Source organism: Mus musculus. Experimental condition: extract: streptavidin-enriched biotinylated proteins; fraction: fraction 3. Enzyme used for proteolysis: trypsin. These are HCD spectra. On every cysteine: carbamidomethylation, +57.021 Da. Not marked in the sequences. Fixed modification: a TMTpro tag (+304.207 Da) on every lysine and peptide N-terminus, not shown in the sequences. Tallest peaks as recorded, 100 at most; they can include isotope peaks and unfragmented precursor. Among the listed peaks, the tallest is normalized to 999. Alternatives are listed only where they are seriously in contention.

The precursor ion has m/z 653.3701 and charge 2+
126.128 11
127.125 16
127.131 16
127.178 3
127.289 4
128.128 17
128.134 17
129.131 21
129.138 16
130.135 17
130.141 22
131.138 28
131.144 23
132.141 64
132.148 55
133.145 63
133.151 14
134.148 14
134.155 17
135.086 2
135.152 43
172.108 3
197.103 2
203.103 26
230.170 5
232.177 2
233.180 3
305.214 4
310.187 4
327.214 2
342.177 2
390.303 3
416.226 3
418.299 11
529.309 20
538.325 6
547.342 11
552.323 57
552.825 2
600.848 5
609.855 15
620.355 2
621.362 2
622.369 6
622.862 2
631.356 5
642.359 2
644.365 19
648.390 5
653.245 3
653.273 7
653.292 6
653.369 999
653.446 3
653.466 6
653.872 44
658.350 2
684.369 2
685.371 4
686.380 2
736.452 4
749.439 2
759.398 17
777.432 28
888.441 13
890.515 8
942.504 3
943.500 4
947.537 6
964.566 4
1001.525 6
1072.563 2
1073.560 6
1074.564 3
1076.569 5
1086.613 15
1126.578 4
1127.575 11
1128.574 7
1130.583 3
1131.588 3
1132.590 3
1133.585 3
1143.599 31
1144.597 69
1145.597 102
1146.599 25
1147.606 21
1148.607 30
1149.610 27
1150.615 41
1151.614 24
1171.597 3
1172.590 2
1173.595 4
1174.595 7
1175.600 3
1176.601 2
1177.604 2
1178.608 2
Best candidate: LETELGRPS (0.99)
PTMs: only the fixed ones | Calculated monoisotopic mass: 1304.7261 Da | Explained intensity: 76% | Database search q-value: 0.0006 | From protein: Myotubularin-related protein 5 (Sbf1, Q6ZPE2) | Location: 1660-1668 | Residues the ladder does not order: none
Interpreted peaks:
- 126.128: tag reporter
- 127.125: tag reporter
- 127.131: tag reporter
- 128.128: tag reporter
- 128.134: tag reporter
- 129.131: tag reporter
- 129.138: tag reporter
- 130.135: tag reporter
- 130.141: tag reporter
- 131.138: tag reporter
- 131.144: tag reporter
- 132.141: tag reporter
- 132.148: tag reporter
- 133.145: tag reporter
- 133.151: tag reporter
- 134.148: tag reporter
- 134.155: tag reporter
- 135.152: tag reporter
- 203.103: y2
- 305.214: cleaved tag
- 327.214: internal-LGR
- 342.177: y3-NH3
- 390.303: a1
- 416.226: y4
- 418.299: b1
- 529.309: y5
- 547.342: b2
- 552.323: b7++
- 552.825: b7++ isotope
- 600.848: b8++
- 644.365: prec-H2O++
- 648.390: b3
- 653.369: prec++
- 653.872: prec++ isotope
- 658.350: y6
- 749.439: a4
- 759.398: y7
- 777.432: b4
- 888.441: y8
- 890.515: b5
- 947.537: b6
- 1086.613: b7-NH3